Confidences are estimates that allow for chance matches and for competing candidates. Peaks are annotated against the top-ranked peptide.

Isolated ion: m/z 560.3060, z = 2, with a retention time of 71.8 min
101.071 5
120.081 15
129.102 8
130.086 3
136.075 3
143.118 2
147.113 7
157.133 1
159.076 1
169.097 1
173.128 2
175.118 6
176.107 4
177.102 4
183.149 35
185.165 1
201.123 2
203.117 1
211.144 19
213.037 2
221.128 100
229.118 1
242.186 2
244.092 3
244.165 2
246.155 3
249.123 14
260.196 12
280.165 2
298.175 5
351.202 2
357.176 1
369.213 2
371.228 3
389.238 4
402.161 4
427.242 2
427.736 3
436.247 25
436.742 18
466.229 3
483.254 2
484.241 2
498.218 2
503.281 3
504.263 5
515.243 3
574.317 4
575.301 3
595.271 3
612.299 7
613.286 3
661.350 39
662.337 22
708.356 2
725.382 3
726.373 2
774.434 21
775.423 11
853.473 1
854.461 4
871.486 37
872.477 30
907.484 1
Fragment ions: 147.113 y1 +K; 260.196 y2 +L; 389.238 y3 +E; 503.281 y4 +N; 574.317 y5 +A; 661.350 y6 +S; 774.434 y7 +L; 871.486 y8 +P; 436.247 y8 2+; 249.123 b2 +TF; 129.102 y1-H2O; 130.086 y1-NH3; 242.186 y2-H2O; 371.228 y3-H2O; 853.473 y8-H2O; 854.461 y8-NH3; 427.242 y8-H2O 2+; 427.736 y8-NH3 2+; 221.128 a2; 159.076 internal SA; 173.128 internal LS-CO; 183.149 internal PL-CO; 201.123 internal LS; 211.144 internal PL; 244.092 internal NE; 280.165 internal PLS-H2O; 298.175 internal PLS; 357.176 internal NEL; 369.213 internal PLSA; 402.161 internal SANE; 483.254 internal PLSAN; 612.299 internal PLSANE; 120.081 imm. F
Best candidate: TFPLSANELK
Confidence in the match: confident
Formula: C51H82N12O16 | Monoisotopic mass: 1118.5972 Da | Precursor mass error: +0.2 ppm | Intensity explained: 72% | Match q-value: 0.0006 | Protein match: Collagen alpha-6(VI) chain (COL6A6, A0A2B4SLF6) | Location: 724-733 | Measured neutral mass: 1118.597 Da

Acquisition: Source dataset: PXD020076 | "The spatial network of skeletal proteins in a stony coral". Sample origin: Stylophora pistillata. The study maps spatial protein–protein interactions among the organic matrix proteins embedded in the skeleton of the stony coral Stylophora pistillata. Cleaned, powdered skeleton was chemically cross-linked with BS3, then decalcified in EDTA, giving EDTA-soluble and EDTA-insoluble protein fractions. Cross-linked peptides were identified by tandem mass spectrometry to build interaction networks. Experimental condition: material: skeleton (cleaned skeletal powder); treatment: BS3 cross-linking; extract: EDTA-insoluble skeletal organic matrix. Cleavage enzyme: trypsin. Data acquired on Q Exactive HF.